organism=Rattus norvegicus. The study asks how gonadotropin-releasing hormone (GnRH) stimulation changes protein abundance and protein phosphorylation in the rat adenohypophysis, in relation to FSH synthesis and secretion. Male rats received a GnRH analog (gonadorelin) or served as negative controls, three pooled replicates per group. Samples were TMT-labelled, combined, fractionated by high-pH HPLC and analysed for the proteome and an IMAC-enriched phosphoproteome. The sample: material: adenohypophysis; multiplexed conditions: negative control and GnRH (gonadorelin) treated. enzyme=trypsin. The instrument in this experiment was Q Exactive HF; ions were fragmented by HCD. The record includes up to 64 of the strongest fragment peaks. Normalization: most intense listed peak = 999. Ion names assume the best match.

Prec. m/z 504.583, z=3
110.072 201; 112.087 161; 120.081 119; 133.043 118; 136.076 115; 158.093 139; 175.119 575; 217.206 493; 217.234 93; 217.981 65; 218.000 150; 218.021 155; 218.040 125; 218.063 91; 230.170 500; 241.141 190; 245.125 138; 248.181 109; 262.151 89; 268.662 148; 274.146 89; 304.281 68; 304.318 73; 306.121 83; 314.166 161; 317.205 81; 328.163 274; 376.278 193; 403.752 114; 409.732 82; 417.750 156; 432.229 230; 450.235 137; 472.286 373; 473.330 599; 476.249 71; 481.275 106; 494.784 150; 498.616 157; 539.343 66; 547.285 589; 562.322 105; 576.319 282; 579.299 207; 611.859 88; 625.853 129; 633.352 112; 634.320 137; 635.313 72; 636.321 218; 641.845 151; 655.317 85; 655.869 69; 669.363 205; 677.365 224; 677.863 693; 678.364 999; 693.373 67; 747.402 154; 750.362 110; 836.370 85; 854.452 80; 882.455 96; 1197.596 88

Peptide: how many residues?
It has 12 residues.

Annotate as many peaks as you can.
* 112.087 = R-NH3 immonium
* 120.081 = F immonium
* 158.093 = y1-NH3
* 175.119 = y1
* 230.170 = cleaved tag
* 245.125 = y2-NH3
* 262.151 = y2
* 274.146 = y5++
* 317.205 = b1
* 432.229 = b2
* 450.235 = y4
* 547.285 = y5
* 579.299 = b3
* 634.320 = y6
* 636.321 = b4
* 750.362 = b5

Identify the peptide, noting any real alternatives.
[TMT6plex]-SDFGNQSPSTSR
Estimated confidence: 0.99
Other possibilities: nothing close

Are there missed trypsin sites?
No site was missed.

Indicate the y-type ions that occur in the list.
y1, y2, y4, y5 and y6.

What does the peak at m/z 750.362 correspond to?
For m/z 750.362, the assignment is b5: the first 5 residues (SDFGN), charge 1+.